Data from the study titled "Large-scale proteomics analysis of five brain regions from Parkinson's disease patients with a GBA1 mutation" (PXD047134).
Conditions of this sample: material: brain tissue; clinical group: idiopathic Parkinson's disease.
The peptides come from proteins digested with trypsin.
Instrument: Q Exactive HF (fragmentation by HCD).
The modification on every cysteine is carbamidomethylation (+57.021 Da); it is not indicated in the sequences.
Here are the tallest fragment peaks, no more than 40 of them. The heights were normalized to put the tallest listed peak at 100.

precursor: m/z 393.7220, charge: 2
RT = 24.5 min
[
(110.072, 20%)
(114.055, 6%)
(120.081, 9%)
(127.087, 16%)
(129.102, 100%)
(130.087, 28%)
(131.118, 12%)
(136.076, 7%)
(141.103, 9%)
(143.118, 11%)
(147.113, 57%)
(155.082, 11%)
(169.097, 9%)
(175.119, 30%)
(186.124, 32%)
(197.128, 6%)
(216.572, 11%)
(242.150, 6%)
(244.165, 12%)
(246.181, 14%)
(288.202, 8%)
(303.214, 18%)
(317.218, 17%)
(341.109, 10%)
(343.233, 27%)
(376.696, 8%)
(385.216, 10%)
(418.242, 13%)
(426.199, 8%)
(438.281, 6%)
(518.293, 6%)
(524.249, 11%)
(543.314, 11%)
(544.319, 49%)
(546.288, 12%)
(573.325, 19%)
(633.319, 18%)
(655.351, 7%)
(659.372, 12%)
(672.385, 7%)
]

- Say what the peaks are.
  m/z 147.11: y_1 +K
m/z 246.18: y_2 +V
m/z 343.23: y_3 +P
m/z 573.33: y_5 +TE
m/z 129.10: y_1-H2O
m/z 130.09: y_1-NH3
m/z 426.20: b_4-H2O
m/z 186.12: a_2

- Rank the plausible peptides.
  NVTEPVK (0.98)

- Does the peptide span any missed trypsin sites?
  Missed cleavages: none.

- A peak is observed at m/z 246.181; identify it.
  The peak at m/z 246.181 belongs to y_2, i.e. the last 2 residues (VK), charge 1+.

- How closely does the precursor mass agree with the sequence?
  The theoretical value, m/z 393.7214, yields a relative error of +1.4 ppm.